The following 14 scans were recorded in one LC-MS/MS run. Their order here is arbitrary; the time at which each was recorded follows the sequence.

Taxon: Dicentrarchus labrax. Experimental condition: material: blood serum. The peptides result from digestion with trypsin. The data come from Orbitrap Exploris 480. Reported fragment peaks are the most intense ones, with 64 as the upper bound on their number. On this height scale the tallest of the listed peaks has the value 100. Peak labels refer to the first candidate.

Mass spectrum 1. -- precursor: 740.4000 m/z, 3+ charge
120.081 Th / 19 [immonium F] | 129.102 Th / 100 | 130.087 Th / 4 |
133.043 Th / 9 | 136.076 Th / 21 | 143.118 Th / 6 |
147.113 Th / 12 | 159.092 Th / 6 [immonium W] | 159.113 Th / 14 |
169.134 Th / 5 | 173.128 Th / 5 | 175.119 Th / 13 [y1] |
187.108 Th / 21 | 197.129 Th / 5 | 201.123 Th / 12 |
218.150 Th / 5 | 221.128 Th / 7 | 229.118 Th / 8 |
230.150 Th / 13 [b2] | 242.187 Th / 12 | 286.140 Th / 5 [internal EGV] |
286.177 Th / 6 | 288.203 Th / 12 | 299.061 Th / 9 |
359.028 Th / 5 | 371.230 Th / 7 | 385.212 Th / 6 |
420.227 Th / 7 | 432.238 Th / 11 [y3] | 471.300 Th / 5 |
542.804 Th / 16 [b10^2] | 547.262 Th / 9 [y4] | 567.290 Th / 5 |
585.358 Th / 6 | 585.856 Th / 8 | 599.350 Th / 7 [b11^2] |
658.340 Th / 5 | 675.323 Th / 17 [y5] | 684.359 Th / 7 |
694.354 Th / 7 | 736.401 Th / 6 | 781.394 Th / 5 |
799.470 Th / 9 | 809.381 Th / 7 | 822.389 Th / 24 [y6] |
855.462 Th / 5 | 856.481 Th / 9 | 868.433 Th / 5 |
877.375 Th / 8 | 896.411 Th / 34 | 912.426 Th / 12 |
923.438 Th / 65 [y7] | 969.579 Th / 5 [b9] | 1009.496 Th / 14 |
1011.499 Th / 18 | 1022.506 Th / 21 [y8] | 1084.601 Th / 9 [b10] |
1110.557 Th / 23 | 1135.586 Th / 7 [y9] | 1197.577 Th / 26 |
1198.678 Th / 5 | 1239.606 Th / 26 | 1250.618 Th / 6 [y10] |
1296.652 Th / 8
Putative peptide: TKVNKEGVLDLVTFQDWAR
Confidence: high
Alternatives: n/a
Elution time: 75.5 minutes

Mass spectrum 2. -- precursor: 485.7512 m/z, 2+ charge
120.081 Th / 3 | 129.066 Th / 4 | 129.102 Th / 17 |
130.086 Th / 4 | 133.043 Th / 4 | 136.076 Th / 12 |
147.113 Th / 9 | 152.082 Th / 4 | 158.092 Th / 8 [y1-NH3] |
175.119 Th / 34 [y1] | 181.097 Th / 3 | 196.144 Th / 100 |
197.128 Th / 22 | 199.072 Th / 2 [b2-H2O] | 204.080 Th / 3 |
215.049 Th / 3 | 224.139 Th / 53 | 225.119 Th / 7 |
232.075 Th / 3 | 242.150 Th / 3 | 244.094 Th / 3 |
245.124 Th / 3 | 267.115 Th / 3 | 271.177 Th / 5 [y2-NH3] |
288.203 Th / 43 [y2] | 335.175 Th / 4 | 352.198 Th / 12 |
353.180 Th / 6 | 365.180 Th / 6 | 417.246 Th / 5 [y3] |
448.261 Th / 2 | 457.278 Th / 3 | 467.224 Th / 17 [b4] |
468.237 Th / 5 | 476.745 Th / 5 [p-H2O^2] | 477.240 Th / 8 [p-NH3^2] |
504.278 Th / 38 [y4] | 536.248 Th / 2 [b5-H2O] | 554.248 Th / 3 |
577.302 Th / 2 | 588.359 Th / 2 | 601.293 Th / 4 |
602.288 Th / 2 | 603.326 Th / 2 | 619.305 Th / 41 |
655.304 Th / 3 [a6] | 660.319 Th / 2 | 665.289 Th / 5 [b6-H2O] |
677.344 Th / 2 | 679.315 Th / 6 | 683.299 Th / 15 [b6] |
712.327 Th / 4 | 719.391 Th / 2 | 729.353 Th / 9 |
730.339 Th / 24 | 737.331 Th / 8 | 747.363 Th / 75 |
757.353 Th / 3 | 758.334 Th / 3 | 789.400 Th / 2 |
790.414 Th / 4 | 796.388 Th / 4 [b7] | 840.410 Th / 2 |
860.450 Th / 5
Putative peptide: ESHLSEIR
Confidence: fairly high
Alternatives: n/a
Probable co-eluting peptide: AC[Carbamidomethyl]C[Carbamidomethyl]ELGMK (2+), giving y1 147.11, b2 232.08, y3 335.18, y4 448.26, y5 577.30, y6 737.33
Elution time: 24.2 minutes

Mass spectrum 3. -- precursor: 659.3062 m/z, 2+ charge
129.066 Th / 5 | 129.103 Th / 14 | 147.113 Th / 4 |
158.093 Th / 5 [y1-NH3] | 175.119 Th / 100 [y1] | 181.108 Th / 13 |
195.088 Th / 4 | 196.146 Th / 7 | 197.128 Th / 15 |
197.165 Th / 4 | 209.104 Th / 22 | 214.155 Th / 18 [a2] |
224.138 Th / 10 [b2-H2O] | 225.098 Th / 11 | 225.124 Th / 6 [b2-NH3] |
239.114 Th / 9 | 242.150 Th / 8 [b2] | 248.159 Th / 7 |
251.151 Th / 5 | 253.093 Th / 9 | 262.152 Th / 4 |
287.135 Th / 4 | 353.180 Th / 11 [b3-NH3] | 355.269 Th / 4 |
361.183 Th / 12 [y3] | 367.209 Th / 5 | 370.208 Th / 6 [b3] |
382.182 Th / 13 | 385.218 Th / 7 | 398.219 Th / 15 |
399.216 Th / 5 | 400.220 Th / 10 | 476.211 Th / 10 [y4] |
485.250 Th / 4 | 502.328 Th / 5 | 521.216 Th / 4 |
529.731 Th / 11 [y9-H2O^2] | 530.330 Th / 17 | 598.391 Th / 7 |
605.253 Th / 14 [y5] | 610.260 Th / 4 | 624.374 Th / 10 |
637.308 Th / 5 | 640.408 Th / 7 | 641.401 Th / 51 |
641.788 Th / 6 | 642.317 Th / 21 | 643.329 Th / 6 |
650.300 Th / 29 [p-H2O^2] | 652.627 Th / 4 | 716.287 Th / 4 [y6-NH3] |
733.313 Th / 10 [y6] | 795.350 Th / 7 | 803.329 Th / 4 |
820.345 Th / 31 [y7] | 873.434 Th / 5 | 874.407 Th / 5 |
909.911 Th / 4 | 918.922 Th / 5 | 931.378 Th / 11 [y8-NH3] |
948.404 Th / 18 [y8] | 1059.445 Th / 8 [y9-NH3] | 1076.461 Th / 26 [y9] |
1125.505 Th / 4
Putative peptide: QLQQSQEDADR
Confidence: high
Alternatives: n/a
Elution time: 14.8 minutes

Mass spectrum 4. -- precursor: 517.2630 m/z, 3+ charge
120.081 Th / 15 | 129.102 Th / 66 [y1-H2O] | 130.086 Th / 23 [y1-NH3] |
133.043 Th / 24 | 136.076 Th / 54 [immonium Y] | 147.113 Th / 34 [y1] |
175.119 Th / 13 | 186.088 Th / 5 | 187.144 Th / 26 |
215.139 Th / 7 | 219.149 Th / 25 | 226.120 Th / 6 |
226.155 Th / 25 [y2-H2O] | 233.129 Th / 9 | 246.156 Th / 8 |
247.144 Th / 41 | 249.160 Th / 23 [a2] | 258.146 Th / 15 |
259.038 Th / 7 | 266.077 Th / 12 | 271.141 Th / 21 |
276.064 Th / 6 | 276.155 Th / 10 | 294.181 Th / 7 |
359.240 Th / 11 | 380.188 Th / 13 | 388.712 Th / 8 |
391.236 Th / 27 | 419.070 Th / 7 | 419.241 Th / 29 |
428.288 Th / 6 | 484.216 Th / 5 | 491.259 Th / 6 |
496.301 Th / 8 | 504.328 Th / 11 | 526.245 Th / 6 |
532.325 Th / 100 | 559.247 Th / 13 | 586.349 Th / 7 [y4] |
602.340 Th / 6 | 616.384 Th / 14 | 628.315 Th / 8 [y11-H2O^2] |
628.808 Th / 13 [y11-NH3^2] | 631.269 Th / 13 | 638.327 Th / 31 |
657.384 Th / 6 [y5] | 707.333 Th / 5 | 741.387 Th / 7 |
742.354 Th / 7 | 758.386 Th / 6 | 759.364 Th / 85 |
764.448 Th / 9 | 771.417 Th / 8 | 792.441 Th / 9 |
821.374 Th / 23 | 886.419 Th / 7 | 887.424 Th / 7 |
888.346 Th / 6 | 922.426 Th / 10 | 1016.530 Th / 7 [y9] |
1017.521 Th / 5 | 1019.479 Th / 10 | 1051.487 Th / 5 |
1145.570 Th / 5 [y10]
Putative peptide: LYQEGSTNAWRPK
Confidence: high
Alternatives: n/a
Probable co-eluting peptide: RYVLPYPDRDEK (3+), giving y2 276.16, b3 419.24, b4 532.33, y6 759.36, b6 792.44, y7 922.43, y8 1019.48
Elution time: 30.1 minutes

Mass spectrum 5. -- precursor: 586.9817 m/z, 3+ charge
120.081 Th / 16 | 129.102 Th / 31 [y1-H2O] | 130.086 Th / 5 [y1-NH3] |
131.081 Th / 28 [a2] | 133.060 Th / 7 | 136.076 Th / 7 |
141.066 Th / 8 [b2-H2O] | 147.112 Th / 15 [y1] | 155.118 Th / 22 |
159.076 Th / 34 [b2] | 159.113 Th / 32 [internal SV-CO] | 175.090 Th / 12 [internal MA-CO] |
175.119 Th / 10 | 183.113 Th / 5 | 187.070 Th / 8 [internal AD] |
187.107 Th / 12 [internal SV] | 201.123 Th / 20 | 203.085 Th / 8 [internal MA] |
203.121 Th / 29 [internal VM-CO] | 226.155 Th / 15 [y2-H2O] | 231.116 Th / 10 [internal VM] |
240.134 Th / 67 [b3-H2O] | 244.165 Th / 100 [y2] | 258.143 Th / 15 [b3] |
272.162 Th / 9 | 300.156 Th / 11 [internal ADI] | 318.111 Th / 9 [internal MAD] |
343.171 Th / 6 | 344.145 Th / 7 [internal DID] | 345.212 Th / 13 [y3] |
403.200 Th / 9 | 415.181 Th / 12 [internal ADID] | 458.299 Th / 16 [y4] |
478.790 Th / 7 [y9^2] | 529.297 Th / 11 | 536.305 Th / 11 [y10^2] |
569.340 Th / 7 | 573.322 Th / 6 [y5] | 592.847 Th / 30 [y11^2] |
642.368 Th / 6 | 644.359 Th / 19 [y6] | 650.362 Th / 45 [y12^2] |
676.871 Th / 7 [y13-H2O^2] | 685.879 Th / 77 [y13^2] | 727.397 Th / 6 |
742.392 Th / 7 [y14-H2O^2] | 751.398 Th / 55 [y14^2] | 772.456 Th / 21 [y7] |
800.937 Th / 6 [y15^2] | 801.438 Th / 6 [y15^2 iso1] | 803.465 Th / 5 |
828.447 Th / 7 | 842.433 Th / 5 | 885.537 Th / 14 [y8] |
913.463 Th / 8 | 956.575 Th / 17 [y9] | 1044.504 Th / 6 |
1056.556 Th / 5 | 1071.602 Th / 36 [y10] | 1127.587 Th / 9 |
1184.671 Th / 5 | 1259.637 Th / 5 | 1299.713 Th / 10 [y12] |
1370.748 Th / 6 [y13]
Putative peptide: ASVMADIDALKADITPK
Confidence: high
Alternatives: n/a
Elution time: 77.4 minutes

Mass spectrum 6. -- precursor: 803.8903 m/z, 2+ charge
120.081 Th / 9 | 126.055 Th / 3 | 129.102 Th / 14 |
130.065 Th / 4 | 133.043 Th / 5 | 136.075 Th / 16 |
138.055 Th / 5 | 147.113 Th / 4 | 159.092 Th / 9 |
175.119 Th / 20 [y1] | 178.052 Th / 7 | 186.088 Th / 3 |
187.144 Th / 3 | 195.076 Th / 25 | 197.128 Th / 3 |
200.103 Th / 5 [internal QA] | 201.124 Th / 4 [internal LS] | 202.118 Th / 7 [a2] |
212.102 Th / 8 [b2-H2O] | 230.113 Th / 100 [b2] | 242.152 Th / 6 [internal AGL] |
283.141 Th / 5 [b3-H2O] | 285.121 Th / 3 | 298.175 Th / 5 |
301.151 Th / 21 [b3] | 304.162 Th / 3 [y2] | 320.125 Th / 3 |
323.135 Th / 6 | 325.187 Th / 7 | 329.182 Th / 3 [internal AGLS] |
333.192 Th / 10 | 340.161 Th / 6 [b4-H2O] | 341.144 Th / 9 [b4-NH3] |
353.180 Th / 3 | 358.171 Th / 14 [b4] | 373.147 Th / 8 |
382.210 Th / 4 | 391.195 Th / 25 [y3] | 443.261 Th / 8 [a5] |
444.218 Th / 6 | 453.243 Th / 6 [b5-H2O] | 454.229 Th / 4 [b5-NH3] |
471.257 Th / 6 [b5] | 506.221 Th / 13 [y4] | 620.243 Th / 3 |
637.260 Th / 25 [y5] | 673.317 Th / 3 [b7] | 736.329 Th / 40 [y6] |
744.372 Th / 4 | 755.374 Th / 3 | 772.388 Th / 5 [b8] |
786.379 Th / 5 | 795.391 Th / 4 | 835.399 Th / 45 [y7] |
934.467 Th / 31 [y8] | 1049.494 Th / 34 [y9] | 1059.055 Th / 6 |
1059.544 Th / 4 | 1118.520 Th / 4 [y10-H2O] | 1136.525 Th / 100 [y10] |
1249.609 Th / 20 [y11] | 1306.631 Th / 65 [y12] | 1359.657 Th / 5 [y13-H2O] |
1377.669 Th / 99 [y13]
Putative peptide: TQAGLSDVVVMDSER
Confidence: high
Alternatives: n/a
Elution time: 57.8 minutes

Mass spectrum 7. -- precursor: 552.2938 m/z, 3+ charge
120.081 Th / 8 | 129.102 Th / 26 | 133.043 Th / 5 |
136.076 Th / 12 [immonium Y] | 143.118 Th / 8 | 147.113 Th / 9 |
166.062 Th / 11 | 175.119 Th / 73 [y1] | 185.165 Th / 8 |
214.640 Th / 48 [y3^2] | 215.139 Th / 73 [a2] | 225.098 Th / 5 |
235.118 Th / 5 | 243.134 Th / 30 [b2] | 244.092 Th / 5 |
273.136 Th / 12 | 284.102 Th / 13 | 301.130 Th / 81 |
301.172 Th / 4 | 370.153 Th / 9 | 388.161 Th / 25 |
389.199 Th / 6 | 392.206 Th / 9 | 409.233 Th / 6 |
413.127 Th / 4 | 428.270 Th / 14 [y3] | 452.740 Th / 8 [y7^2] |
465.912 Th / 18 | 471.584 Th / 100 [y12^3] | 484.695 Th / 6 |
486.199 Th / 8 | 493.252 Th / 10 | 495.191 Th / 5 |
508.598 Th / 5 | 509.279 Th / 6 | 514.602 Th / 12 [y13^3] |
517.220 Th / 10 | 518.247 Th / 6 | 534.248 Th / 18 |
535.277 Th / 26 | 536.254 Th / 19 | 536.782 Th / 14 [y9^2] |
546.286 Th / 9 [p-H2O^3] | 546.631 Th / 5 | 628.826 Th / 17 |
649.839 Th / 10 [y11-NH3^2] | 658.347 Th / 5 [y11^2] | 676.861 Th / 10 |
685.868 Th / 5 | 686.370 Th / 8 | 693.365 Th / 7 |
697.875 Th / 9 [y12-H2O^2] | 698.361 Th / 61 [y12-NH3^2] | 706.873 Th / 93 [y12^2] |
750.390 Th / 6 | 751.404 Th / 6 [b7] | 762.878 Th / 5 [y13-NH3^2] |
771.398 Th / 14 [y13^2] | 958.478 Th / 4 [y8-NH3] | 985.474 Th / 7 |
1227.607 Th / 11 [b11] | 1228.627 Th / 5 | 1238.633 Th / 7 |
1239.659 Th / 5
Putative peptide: LEPSRPAPSYEPRR
Confidence: high
Alternatives: n/a
Elution time: 21.9 minutes

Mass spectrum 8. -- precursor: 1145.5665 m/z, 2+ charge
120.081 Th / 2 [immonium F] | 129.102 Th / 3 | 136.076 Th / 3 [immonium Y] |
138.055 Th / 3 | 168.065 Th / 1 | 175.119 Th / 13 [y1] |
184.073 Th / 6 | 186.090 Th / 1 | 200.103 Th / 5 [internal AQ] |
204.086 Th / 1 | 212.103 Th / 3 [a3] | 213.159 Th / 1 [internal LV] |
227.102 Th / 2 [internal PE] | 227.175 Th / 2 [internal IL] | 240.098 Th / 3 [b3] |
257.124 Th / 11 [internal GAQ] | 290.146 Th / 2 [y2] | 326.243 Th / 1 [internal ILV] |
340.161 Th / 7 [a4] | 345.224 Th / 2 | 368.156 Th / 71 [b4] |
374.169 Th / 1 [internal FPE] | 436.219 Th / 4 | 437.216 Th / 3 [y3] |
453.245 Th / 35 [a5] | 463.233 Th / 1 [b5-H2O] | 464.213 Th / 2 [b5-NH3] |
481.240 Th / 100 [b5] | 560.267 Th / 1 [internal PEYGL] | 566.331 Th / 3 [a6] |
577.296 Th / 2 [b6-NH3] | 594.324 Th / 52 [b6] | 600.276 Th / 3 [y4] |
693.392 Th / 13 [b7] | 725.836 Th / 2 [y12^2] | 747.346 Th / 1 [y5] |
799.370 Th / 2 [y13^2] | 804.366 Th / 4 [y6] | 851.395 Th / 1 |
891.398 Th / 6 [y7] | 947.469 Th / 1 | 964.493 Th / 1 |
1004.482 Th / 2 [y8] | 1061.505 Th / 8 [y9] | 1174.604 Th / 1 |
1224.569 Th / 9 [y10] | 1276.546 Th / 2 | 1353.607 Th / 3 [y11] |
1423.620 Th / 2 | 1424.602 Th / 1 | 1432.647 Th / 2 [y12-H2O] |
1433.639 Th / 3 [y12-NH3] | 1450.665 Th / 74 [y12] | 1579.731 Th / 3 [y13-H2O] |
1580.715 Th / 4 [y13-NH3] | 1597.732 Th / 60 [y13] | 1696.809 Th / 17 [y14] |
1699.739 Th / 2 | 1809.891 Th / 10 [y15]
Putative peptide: [Gln->pyro-Glu]-QGAQILVFPEYGLSGFYFDR
Confidence: high
Alternatives: n/a
Elution time: 100.1 minutes

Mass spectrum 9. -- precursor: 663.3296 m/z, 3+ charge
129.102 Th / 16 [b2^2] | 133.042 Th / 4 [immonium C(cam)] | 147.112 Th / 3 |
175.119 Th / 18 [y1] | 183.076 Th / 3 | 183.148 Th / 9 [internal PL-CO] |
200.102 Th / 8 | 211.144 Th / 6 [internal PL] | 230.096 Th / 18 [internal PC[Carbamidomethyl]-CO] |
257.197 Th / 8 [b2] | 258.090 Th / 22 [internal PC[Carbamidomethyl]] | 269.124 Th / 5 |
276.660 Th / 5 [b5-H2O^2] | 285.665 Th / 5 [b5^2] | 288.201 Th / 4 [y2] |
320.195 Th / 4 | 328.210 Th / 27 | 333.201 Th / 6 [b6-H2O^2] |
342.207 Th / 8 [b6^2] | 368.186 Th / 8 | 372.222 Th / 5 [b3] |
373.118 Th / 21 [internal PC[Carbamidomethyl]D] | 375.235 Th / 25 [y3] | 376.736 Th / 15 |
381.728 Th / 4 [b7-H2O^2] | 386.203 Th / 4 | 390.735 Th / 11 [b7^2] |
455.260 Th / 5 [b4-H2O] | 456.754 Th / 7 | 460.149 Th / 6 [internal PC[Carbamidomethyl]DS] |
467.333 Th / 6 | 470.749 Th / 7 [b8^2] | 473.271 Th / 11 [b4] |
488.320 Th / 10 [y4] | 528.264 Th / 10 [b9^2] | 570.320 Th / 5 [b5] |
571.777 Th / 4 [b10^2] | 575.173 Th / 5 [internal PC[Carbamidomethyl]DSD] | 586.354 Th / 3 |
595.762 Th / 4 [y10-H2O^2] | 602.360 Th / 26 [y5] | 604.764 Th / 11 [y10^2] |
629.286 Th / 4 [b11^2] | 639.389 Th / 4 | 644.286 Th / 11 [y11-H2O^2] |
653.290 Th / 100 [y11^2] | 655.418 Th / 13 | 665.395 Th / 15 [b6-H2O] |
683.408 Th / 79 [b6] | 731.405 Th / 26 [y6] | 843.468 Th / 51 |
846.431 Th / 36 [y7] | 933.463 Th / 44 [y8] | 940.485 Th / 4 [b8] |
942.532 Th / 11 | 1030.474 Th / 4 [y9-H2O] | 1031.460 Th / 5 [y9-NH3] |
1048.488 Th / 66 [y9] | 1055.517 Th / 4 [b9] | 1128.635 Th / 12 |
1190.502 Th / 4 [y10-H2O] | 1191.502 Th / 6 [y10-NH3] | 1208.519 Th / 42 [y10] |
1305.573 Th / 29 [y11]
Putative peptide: KKDTPLPC[Carbamidomethyl]DSDENISIR
Confidence: high
Alternatives: n/a
Elution time: 35.3 minutes

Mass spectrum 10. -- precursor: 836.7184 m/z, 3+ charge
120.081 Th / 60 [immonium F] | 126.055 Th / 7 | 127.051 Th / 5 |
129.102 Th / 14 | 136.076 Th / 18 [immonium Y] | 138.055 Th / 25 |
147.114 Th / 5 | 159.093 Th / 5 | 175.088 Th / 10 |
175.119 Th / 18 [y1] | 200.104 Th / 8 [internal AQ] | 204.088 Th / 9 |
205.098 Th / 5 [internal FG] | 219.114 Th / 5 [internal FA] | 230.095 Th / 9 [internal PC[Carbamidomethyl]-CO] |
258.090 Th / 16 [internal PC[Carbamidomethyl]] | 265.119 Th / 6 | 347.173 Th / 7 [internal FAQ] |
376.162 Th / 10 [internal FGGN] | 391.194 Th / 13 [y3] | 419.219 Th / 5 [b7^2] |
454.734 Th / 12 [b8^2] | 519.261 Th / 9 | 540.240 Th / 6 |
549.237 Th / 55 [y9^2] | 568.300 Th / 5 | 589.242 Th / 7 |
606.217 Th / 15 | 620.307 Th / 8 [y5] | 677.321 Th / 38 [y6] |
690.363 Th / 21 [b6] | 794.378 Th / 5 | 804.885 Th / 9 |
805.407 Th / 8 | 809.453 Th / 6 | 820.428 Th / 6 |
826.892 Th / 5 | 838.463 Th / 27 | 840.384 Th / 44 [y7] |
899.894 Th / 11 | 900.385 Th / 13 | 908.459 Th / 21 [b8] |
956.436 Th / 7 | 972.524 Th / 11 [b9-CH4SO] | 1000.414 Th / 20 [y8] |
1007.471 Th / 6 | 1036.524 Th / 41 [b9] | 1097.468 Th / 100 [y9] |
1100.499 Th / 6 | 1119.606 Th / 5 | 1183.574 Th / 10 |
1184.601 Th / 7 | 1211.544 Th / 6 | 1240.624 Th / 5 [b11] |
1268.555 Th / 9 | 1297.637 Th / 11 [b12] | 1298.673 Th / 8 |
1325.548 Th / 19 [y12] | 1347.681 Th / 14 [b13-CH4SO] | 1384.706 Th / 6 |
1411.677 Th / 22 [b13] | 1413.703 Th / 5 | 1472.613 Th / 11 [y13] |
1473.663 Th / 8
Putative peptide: SRVM[Oxidation]TVFAQFGGNPC[Carbamidomethyl]YGTQSER
Confidence: high
Alternatives: n/a
Elution time: 55.1 minutes

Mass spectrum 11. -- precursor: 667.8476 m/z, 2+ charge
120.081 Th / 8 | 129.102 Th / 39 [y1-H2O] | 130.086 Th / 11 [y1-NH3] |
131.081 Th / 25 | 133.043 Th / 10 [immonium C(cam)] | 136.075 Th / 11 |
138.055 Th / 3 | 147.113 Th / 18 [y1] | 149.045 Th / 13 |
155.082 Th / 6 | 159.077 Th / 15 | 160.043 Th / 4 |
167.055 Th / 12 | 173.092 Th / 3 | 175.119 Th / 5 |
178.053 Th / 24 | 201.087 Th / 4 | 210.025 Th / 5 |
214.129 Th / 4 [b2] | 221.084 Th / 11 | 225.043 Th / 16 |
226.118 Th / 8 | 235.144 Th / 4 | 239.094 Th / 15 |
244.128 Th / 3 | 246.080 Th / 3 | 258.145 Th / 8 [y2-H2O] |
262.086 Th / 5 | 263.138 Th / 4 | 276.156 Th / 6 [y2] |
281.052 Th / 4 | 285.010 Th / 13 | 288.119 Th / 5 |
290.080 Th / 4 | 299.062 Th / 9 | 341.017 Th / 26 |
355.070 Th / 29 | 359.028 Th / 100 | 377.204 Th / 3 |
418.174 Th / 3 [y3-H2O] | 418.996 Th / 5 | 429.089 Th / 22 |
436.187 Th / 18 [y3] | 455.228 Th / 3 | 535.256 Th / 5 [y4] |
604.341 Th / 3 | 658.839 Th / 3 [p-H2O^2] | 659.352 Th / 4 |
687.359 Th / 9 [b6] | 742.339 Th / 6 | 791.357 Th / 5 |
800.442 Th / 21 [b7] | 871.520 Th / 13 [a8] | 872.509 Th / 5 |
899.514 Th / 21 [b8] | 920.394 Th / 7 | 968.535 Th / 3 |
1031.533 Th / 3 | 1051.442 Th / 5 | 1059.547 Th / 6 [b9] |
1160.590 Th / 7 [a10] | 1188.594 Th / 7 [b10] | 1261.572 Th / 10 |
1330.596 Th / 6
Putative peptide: GRWTSVLVC[Carbamidomethyl]EK
Confidence: high
Alternatives: n/a
Elution time: 39.5 minutes

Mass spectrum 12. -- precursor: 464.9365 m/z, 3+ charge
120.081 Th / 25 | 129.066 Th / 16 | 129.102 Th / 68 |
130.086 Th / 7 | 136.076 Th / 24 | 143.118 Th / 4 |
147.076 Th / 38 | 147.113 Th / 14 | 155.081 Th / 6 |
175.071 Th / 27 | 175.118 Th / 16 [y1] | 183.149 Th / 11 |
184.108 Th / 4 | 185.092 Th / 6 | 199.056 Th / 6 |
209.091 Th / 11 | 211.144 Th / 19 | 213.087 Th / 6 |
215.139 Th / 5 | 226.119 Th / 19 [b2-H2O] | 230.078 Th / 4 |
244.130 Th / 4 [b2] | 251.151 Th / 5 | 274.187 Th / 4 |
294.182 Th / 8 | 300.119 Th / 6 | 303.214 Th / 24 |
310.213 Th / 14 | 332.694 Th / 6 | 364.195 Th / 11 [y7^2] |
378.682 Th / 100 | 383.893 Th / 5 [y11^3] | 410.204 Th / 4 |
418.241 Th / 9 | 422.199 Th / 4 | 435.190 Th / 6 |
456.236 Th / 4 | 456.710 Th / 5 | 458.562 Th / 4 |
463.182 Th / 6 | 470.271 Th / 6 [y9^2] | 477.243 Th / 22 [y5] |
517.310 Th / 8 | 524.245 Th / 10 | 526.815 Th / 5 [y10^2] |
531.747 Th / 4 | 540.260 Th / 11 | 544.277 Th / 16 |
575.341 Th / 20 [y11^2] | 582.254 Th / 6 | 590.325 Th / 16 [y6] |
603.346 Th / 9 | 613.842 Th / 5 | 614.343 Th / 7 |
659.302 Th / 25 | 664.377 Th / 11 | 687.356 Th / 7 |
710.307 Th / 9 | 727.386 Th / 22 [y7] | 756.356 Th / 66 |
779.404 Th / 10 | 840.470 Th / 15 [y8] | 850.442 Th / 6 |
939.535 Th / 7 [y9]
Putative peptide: DKPLVIHLGGTSR
Confidence: high
Alternatives: n/a
Probable co-eluting peptide: QAIDNADFVDKR (3+), giving y2 303.21, y3 418.24, y4 517.31, y5 664.38, y6 779.40, y7 850.44
Elution time: 32.3 minutes

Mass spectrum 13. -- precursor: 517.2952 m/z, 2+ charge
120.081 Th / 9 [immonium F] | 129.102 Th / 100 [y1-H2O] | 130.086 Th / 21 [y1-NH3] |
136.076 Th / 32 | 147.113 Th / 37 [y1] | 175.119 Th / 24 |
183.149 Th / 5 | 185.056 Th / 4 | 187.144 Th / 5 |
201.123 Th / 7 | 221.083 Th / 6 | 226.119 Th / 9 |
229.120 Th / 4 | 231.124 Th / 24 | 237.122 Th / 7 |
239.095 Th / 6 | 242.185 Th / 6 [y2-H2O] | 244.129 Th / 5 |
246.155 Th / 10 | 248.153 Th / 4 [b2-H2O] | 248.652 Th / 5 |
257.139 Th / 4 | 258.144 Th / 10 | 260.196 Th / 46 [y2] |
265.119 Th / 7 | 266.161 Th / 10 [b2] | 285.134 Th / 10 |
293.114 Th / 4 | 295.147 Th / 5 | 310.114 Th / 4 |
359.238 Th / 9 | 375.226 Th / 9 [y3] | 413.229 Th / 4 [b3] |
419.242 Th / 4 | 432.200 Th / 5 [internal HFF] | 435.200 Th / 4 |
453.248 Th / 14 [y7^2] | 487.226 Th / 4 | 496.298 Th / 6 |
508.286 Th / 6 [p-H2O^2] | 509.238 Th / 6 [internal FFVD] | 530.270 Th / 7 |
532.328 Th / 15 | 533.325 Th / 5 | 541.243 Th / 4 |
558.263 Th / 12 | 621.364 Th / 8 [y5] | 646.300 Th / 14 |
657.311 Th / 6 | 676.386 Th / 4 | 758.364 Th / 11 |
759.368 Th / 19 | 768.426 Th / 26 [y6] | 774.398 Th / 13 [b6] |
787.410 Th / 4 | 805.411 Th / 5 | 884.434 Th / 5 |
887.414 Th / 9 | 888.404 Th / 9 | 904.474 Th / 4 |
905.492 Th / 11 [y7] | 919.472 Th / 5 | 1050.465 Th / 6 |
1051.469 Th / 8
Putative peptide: KHFFVDLK
Confidence: high
Alternatives: n/a
Elution time: 30.9 minutes

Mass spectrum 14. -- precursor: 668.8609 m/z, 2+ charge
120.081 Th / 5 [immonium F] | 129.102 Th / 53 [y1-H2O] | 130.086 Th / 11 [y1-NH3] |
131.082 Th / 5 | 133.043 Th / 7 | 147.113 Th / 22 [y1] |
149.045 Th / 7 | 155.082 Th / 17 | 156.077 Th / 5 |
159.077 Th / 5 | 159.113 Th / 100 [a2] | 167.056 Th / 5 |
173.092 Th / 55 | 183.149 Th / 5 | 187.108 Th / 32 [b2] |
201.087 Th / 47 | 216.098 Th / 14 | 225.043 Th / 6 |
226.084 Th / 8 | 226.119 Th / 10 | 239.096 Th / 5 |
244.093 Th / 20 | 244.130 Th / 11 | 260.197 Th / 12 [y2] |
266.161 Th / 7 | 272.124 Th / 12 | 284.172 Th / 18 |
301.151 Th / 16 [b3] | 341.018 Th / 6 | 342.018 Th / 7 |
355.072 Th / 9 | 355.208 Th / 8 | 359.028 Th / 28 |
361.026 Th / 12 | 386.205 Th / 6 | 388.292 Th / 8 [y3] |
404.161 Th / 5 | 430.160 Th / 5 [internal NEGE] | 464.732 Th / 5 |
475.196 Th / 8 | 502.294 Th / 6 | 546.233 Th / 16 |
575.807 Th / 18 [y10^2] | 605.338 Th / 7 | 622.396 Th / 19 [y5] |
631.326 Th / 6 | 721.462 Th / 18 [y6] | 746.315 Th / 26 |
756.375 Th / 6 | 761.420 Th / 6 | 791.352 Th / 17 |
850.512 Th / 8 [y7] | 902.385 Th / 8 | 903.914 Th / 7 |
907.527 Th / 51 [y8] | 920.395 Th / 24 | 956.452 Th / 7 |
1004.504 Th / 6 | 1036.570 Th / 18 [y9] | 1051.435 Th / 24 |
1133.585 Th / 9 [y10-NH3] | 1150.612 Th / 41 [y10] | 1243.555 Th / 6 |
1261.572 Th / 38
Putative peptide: SVNEGEVSFKLK
Confidence: high
Alternatives: n/a
Elution time: 37.4 minutes